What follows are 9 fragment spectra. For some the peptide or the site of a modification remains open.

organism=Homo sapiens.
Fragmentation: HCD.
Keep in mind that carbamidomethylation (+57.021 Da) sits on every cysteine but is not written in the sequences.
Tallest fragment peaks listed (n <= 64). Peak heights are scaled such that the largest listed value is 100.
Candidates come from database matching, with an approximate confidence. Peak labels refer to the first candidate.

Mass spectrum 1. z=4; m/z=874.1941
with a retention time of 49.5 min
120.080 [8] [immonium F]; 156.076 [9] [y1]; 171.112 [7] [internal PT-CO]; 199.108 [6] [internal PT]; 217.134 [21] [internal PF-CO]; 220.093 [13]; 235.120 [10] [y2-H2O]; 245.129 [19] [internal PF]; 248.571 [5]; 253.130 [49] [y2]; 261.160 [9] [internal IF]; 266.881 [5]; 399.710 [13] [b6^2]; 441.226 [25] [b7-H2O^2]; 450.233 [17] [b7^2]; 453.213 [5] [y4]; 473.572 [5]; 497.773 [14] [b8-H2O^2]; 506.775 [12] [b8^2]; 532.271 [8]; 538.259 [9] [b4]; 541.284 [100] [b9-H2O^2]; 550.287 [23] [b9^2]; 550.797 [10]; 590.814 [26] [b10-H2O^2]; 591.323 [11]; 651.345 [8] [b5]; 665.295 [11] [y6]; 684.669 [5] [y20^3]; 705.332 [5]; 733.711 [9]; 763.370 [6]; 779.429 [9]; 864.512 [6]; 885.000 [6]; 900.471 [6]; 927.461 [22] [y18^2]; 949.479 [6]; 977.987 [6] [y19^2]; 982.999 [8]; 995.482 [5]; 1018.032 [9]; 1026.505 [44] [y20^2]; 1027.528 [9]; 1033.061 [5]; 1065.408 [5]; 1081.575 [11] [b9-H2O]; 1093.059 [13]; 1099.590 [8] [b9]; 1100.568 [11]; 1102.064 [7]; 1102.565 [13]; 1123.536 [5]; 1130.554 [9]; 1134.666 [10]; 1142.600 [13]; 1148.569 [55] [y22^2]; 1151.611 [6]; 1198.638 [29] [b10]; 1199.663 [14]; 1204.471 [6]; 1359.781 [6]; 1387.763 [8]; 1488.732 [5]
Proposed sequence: M[+15.9949]RPHIFTLSVPFPTPLEAEIAHGSLAPDAEPH
Assignment confidence: fairly high, 90%
Next best: nothing close
Share of listed intensity explained: 68%

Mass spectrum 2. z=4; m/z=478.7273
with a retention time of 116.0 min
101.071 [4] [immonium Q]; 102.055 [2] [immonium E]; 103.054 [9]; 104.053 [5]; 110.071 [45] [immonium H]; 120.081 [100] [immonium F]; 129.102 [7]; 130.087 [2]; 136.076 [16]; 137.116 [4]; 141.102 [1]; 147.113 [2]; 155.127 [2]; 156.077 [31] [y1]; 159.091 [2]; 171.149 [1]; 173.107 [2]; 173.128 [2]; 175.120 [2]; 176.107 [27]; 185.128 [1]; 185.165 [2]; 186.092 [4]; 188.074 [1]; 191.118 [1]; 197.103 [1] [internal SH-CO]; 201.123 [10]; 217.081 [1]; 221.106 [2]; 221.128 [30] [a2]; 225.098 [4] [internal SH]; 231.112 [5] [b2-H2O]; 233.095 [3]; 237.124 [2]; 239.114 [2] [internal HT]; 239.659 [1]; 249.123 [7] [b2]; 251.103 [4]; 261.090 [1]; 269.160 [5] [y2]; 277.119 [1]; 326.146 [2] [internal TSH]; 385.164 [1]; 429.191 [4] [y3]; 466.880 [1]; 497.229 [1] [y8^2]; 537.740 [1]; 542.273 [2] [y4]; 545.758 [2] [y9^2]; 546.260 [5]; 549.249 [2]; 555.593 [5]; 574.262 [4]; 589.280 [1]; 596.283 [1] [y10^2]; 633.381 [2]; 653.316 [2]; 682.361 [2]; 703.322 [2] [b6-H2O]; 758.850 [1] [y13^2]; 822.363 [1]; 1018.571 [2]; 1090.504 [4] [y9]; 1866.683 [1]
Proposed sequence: FTFTSHTPGEHQICLH
Assignment confidence: high, 99%
Next best: nothing close
Share of listed intensity explained: 63%

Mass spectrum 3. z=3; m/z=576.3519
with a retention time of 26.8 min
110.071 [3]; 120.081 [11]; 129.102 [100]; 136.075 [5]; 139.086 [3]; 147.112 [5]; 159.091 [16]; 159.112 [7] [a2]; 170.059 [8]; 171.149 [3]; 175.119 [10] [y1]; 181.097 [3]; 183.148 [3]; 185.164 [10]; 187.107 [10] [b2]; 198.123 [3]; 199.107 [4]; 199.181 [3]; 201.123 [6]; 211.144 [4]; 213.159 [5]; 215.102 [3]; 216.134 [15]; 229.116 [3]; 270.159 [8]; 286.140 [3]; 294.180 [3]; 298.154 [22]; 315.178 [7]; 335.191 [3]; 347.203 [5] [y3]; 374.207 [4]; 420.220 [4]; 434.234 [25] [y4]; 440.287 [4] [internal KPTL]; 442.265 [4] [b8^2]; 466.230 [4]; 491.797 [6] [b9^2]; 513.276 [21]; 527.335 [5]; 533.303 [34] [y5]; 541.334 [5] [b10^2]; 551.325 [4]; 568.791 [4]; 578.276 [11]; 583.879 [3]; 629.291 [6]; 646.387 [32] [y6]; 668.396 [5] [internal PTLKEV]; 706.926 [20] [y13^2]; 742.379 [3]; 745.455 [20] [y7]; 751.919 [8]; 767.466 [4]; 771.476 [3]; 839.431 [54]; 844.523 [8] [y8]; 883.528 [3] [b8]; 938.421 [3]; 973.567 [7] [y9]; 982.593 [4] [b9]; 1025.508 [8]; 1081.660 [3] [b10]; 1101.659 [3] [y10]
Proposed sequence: VSKPTLKEVVIVSATR
Assignment confidence: high, 99%
Next best: nothing close
Share of listed intensity explained: 34%
Looks chimeric with: KWPLYMSTK, 2+, precursor 577.31. Ions: 147.112 = y1; 315.178 = b2; 335.191 = y3; 466.230 = y4; 629.291 = y5; 742.379 = y6; 839.431 = y7; 1025.508 = y8

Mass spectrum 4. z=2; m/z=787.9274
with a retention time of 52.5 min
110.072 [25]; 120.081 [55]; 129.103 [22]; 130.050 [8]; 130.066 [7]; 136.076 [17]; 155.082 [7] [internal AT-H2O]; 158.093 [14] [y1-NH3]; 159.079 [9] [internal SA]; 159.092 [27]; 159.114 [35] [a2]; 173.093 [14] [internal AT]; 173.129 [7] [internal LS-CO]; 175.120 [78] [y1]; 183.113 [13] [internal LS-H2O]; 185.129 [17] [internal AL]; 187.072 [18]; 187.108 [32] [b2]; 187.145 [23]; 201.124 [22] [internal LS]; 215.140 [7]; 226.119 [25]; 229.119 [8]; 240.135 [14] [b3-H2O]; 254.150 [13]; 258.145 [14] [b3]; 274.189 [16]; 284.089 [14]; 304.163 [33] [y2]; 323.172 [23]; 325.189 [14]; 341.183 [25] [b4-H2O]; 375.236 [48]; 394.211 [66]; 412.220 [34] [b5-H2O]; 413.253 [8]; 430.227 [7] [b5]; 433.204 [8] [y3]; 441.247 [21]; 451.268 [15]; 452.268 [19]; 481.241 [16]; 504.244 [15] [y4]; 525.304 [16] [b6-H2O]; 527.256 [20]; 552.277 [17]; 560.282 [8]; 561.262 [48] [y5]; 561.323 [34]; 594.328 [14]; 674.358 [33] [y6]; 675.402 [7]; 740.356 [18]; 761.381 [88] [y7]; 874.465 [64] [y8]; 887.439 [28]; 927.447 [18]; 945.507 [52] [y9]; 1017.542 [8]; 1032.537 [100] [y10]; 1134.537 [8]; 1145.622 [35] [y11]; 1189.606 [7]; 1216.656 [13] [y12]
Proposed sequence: SVATALSALSLGAEQ[+0.9840]R
Assignment confidence: high, 99%
Next best: nothing close
Share of listed intensity explained: 55%

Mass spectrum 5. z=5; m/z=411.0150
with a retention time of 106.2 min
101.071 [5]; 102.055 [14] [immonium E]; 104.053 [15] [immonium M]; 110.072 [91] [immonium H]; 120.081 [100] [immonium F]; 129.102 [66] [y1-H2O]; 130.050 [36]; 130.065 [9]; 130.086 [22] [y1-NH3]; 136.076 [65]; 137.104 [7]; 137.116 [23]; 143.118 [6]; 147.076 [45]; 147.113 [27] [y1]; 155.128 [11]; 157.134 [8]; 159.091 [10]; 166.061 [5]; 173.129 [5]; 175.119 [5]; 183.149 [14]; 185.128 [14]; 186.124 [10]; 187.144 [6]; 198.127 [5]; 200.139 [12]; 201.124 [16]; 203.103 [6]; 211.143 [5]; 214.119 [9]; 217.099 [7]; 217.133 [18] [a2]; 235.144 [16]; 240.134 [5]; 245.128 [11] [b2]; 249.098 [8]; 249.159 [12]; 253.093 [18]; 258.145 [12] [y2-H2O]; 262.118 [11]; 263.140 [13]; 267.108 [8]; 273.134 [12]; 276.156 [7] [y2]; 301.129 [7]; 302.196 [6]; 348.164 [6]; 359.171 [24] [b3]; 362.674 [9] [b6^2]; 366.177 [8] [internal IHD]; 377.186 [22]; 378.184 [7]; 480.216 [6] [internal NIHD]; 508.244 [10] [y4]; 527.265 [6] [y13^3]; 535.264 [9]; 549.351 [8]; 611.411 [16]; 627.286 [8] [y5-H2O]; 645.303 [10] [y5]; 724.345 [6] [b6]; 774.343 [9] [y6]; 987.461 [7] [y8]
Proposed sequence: PFNIHDLKVNVEHMTEK
Assignment confidence: high, 99%
Next best: nothing close
Share of listed intensity explained: 48%

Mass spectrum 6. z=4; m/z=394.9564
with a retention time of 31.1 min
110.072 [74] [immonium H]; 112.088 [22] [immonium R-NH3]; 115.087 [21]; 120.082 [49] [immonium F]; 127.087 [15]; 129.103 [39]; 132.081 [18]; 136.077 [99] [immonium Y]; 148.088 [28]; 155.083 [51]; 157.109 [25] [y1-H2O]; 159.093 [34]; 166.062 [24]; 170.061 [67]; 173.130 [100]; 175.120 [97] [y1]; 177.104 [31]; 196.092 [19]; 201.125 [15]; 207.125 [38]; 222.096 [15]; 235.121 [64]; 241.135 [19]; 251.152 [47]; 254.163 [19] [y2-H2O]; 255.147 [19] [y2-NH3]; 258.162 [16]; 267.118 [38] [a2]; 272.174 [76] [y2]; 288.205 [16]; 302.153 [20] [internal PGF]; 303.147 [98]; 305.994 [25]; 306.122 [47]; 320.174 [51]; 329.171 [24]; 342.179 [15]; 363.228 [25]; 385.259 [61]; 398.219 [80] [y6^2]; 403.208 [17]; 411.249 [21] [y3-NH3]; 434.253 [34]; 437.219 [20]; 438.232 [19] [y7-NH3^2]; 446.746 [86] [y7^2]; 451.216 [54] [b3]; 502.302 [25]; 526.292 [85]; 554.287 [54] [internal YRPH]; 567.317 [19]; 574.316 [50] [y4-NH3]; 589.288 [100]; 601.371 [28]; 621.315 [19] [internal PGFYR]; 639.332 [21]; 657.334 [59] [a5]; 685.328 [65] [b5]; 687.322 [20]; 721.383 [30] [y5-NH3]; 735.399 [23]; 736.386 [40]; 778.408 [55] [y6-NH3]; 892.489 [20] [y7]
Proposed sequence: MYRPHPGFYRPR
Assignment confidence: fairly high, 90%
Next best: nothing close
Share of listed intensity explained: 44%

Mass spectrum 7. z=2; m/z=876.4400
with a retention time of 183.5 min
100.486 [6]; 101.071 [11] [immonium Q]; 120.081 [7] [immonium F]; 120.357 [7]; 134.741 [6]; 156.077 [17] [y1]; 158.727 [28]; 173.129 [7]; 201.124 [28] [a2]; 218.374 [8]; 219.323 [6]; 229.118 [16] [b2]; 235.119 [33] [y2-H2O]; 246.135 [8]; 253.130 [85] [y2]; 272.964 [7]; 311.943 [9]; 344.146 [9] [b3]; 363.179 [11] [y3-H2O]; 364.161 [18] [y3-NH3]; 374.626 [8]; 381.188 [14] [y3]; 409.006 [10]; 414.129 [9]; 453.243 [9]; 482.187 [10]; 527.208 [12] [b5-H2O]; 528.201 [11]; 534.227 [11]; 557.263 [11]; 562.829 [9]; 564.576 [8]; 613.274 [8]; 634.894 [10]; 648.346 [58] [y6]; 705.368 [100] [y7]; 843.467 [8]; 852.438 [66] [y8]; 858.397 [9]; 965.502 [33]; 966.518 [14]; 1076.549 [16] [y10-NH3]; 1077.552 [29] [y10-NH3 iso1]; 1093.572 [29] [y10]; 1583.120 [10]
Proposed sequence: LDDNSIQLFGPGIQPH isolated at M+1
Assignment confidence: fairly high, 90%
Next best: nothing close
Share of listed intensity explained: 67%

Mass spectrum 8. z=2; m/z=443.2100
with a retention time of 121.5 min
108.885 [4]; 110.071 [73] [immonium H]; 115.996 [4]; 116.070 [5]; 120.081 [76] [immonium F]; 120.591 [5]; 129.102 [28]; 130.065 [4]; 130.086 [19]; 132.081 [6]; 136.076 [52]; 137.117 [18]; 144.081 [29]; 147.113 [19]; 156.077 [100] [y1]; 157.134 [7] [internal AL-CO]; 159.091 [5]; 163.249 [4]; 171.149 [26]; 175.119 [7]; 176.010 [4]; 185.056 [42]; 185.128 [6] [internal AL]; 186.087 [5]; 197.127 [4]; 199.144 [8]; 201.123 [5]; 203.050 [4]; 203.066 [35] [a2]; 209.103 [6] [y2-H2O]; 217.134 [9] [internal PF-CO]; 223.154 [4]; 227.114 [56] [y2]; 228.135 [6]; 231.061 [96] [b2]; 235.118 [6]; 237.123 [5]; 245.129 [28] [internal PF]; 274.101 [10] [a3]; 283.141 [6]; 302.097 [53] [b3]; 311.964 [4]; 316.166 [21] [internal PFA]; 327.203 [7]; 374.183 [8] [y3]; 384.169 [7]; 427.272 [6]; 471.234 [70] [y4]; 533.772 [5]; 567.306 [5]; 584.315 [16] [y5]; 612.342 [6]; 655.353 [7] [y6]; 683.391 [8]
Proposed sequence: DDALPFAH
Assignment confidence: high, 99%
Next best: nothing close
Share of listed intensity explained: 64%

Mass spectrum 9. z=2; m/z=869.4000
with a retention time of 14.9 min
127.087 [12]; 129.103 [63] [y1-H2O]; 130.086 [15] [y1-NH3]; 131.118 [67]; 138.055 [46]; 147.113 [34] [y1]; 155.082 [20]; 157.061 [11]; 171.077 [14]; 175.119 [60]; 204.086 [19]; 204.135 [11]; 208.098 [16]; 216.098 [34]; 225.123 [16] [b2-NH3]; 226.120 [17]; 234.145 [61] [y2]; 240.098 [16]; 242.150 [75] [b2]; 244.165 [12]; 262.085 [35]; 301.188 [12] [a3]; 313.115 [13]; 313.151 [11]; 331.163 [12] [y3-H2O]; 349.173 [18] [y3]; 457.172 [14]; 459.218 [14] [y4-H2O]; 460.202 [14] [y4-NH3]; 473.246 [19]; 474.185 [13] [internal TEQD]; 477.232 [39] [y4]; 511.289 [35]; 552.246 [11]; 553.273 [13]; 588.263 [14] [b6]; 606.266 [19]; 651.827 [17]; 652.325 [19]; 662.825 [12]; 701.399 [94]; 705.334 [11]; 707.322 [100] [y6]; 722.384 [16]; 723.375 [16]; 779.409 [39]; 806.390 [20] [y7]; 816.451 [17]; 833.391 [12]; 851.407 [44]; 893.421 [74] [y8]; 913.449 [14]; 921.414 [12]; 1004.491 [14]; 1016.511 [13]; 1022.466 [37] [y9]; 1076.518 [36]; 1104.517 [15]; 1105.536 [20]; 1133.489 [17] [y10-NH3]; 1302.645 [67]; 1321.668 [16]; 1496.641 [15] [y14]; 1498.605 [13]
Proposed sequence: LQSGN[+0.9840]SQESVTEQDSK
Assignment confidence: low, 50%
Next best: LQSGNSQESVTEQDSK isolated at M+1 (very low, 35%); LQSGNSQ[+0.9840]ESVTEQDSK (very low, 5%)